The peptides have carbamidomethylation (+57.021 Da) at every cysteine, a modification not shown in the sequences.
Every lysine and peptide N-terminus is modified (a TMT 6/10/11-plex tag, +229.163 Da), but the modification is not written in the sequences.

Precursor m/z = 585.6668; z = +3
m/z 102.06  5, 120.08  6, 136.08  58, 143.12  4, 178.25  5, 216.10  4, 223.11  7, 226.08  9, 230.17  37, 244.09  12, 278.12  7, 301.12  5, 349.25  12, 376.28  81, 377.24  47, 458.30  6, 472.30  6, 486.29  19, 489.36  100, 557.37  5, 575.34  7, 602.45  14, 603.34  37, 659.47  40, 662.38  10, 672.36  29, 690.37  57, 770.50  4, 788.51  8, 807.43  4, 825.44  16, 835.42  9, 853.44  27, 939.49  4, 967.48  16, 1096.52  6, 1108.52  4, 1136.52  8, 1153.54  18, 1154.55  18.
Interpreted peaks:
imm(E)	102.06
imm(F)	120.08
imm(Y)	136.08
internal-NE-CO	216.10
internal-NE-H2O	226.08
tag ion	230.17
internal-NE	244.09
internal-YN	278.12
internal-NEG	301.12
a(1)	349.25
y(1)	376.28
b(1)	377.24
y(2)	489.36
a(3)	575.34
y(3)	602.45
b(3)	603.34
y(4)	659.47
a(4)	662.38
b(4)-H2O	672.36
b(4)	690.37
y(5)-H2O	770.50
y(5)	788.51
a(5)	825.44
b(5)-H2O	835.42
b(5)	853.44
a(6)	939.49
b(6)	967.48
b(7)	1096.52
b(8)-NH3	1136.52
b(8)	1153.54
b(8) isotope	1154.55
Top hit: FPESYNEGLLK
P(correct): 0.99
Modifications: only the fixed ones
Calculated monoisotopic mass: 1753.9656 Da
Precursor error: +7.4 ppm
Matched intensity: 92%
Bond coverage: 9 of 10
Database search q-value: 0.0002
Precursor neutral mass: 1753.979 Da

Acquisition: The origin of the sample is Desulfitobacterium hafniense DCB-2. Experimental condition: strain: DCB-2; material: cells; extract: OFF-Gel peptide fraction; fraction: 01. The peptides come from proteins digested with trypsin. MS/MS on Orbitrap Fusion Lumos, fragmentation by HCD.